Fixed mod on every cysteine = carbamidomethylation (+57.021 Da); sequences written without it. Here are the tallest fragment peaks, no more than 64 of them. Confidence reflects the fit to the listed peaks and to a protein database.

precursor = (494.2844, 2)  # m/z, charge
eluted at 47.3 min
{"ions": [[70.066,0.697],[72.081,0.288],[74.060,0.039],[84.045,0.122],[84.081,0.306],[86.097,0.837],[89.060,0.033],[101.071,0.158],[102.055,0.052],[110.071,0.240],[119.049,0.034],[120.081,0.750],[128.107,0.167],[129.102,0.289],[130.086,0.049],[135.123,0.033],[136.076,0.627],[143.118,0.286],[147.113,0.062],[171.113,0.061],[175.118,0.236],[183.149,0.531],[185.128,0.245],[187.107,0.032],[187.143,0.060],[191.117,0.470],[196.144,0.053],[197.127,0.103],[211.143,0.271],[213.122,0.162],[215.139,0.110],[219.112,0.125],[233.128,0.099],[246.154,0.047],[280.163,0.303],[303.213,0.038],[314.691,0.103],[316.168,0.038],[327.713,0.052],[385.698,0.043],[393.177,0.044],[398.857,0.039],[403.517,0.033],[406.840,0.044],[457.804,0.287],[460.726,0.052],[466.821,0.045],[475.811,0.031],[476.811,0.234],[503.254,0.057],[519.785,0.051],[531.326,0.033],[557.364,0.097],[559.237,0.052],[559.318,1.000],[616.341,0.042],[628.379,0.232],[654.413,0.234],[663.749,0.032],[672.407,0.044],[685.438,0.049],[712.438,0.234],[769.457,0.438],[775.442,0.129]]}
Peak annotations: y1 +R at 175.118 | y5 at 559.318 | y5^2+ at 280.163 | y6 +L at 672.407 | y7 +P at 769.457 | b2 +AF at 219.112 | b3 +P at 316.168 | a2 at 191.117 | int(PL-CO) at 183.149 | int(PL) at 211.143 | Imm-P at 70.066 | Imm-L/I at 86.097 | Imm-F at 120.081
Top hit: AFPLPSLSR
Confidence in the match: 85%
Close rivals: none
Modified residues: none; Molecular formula: C46H74N12O12; Calculated mass: 986.5549 Da; Share of listed intensity explained: 49%; Backbone bonds with an ion: 4 of 8; Protein match: YjeF N-terminal domain-containing protein 3 (Yjefn3, F6W8I0); Location: 59-67; Measured neutral mass: 986.554 Da

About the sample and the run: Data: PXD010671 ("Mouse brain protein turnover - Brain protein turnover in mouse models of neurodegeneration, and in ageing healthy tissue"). This sample is of Mus musculus origin. The sample: medium: heavy lysine (13C6-lysine) diet. Digestion protease: trypsin. The instrument was Q Exactive, and the fragmentation method was HCD.